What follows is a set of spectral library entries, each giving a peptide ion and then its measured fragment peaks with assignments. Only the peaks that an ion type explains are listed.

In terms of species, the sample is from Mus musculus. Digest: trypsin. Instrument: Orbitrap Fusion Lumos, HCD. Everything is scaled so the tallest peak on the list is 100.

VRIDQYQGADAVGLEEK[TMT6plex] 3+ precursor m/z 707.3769
- 136.076 21 "Y immonium"
- 143.118 17 "int AV-CO"
- 171.113 6 "int AV"
- 187.071 4 "int AD"
- 215.139 3 "int LE-CO"
- 230.170 25 "whole tag"
- 239.150 9 "b2-NH3+"
- 243.134 3 "int LE"
- 244.093 13 "int DQ"
- 256.177 6 "b2+"
- 292.129 6 "int QY"
- 372.151 6 "int QGAD"
- 376.276 55 "y1+"
- 388.208 3 "b6++"
- 480.749 5 "b8++"
- 481.250 6 "b8++ isotope"
- 484.288 32 "b4+"
- 487.308 9 "y2-H2O+"
- 505.318 72 "y2+"
- 612.346 38 "b5+"
- 616.350 16 "y3-H2O+"
- 634.361 80 "y3+"
- 747.445 15 "y4+"
- 758.384 3 "b6-NH3+"
- 775.410 28 "b6+"
- 786.456 7 "y5-H2O+"
- 804.466 100 "y5+"
- 875.473 8 "a7+"
- 903.467 27 "b7+"
- 903.534 11 "y6+"
- 943.463 4 "b8-NH3+"
- 960.489 13 "b8+"
- 1003.532 6 "a9+"
- 1031.527 5 "b9+"
- 1032.527 6 "b9+ isotope"
- 1129.531 3 "b10-NH3+"
- 1146.552 74 "b10+"
- 1147.555 92 "b10+ isotope"
- 1189.595 5 "a11+"
- 1190.598 7 "a11+ isotope"
- 1217.589 25 "b11+"
- 1218.593 37 "b11+ isotope"
- 1288.662 12 "a12+"
- 1289.666 18 "a12+ isotope"
- 1316.660 4 "b12+"
- 1345.684 3 "a13+"
- 1373.679 13 "b13+"
Posterior probability: 99%

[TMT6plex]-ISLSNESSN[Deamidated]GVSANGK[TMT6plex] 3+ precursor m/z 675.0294
- 159.077 6 "int SA"
- 202.082 6 "int SN"
- 226.082 6 "int NE-H2O"
- 230.170 71 "whole tag"
- 244.093 8 "int NE"
- 260.088 6 "int SN[Deamidated]G"
- 315.259 13 "a1+"
- 331.124 6 "int SNE"
- 343.254 25 "b1+"
- 359.157 6 "int SN[Deamidated]GV"
- 376.276 43 "y1+"
- 430.286 40 "b2+"
- 433.297 95 "y2+"
- 515.375 11 "a3+"
- 525.360 9 "b3-H2O+"
- 530.314 15 "y3-NH3+"
- 543.370 51 "b3+"
- 547.340 69 "y3+"
- 601.352 6 "y4-NH3+"
- 612.392 18 "b4-H2O+"
- 618.377 37 "y4+"
- 630.402 58 "b4+"
- 688.383 15 "y5-NH3+"
- 705.409 100 "y5+"
- 716.450 8 "a5+"
- 726.432 11 "b5-H2O+"
- 744.445 67 "b5+"
- 804.476 6 "y6+"
- 845.492 24 "a6+"
- 861.498 10 "y7+"
- 873.487 62 "b6+"
- 932.523 12 "a7+"
- 942.507 11 "b7-H2O+"
- 943.509 12 "b7-H2O+ isotope"
- 960.518 38 "b7+"
- 976.525 10 "y8+"
- 1019.557 8 "a8+"
- 1020.559 8 "a8+ isotope"
- 1029.539 16 "b8-H2O+"
- 1047.549 17 "b8+"
- 1162.580 12 "b9+"
- 1201.589 7 "b10-H2O+"
- 1202.589 8 "b10-H2O+ isotope"
- 1219.604 21 "b10+"
- 1220.601 28 "b10+ isotope"
Posterior probability: 99%

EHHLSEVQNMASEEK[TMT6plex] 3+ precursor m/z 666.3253
- 159.077 3 "int AS"
- 189.087 7 "int SE-CO"
- 217.082 6 "int SE"
- 223.155 4 "int HL-CO"
- 228.134 5 "int VQ"
- 230.170 25 "whole tag"
- 243.109 10 "int QN"
- 246.091 4 "int NM"
- 249.098 5 "b2-H2O+"
- 251.150 11 "int HL"
- 267.109 12 "b2+"
- 358.162 7 "b6-H2O++"
- 376.276 54 "y1+"
- 386.157 21 "b3-H2O+"
- 404.168 25 "b3+"
- 416.701 10 "b7++"
- 467.225 7 "int HLSE"
- 471.725 4 "b8-H2O++"
- 480.730 16 "b8++"
- 487.308 8 "y2-H2O+"
- 499.241 11 "b4-H2O+"
- 505.318 59 "y2+"
- 517.251 14 "b4+"
- 528.746 6 "b9-H2O++"
- 529.240 3 "b9-NH3++"
- 537.752 15 "b9++"
- 586.273 8 "b5-H2O+"
- 604.284 10 "b5+"
- 616.350 10 "y3-H2O+"
- 634.361 31 "y3+"
- 703.383 7 "y4-H2O+"
- 705.331 4 "a6+"
- 715.316 29 "b6-H2O+"
- 721.392 100 "y4+"
- 733.326 28 "b6+"
- 774.419 10 "y5-H2O+"
- 792.430 65 "y5+"
- 804.400 5 "a7+"
- 814.383 11 "b7-H2O+"
- 832.394 33 "b7+"
- 923.469 10 "y6+"
- 942.441 7 "b8-H2O+"
- 960.452 22 "b8+"
- 1037.513 9 "y7+"
- 1056.483 6 "b9-H2O+"
- 1074.495 19 "b9+"
Posterior probability: 99%